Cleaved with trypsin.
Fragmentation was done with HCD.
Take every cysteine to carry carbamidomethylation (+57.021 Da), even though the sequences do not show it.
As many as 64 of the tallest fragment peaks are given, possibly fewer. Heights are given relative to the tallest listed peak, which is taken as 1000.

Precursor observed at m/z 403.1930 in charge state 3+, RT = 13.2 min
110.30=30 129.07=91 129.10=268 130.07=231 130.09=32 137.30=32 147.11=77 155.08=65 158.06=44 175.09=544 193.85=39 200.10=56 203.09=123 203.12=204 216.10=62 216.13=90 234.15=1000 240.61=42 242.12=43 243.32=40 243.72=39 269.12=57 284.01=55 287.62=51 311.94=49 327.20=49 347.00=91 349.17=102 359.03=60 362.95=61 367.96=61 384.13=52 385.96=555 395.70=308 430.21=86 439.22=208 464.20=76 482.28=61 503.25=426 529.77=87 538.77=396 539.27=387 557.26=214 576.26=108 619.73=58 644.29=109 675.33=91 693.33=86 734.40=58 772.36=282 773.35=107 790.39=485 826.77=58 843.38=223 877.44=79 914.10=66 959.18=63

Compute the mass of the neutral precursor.
1206.557 Da, i.e. (m/z − 1.00728) × 3.

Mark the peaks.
[(147.11, "y(1)"), (234.15, "y(2)"), (349.17, "y(3)"), (175.09, "y(3)^2+"), (464.20, "y(4)"), (693.33, "y(6)"), (790.39, "y(7)"), (395.70, "y(7)^2+"), (877.44, "y(8)"), (439.22, "y(8)^2+"), (503.25, "y(10)^2+"), (538.77, "y(11)^2+"), (203.09, "b(2)"), (430.21, "b(9)^2+"), (129.10, "y(1)-H2O"), (130.09, "y(1)-NH3"), (216.13, "y(2)-H2O"), (675.33, "y(6)-H2O"), (529.77, "y(11)-H2O^2+"), (129.07, "int AG"), (200.10, "int AGA"), (216.10, "int GAS"), (327.20, "int PTK"), (557.26, "int PTKDD"), (644.29, "int PTKDDS")]

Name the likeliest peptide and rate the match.
MAGASPTKDDSK [secure, 99%]

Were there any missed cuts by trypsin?
Missed sites: 1, after K8.